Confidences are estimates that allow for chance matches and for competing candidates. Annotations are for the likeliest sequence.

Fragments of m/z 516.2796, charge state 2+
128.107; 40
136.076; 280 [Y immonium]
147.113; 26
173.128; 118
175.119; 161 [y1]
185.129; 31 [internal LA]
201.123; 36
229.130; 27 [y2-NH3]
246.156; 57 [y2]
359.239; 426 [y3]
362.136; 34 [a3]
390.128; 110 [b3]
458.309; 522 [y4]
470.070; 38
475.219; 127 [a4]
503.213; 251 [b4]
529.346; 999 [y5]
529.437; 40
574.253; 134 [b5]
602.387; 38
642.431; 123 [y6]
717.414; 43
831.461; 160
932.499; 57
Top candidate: [Gln->pyro-Glu]-QDYLAVLAR (99%)
Elemental formula: C47H74N12O14
Monoisotopic mass: 1030.5447 Da
Share of listed intensity explained: 85%
Bond coverage: 6 of 8
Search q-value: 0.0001
Protein: protein disulfide-isomerase (LOC113496778, A0A7E5VUT9)
Neutral mass: 1030.545 Da
Stretches of unproven order: Q1-Y3

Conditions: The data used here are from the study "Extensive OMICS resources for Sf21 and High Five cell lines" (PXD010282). The study's record names Spodoptera frugiperda and Trichoplusia ni. Recorded for this sample: strain: High Five; material: cells; extract: tryptic peptides, high pH reversed-phase prefractionated; method: MaxQuant Andromeda peak list, HCD FTMS. Proteolytic enzyme: trypsin. Charge deconvolution was applied to those fragments whose charge was readable.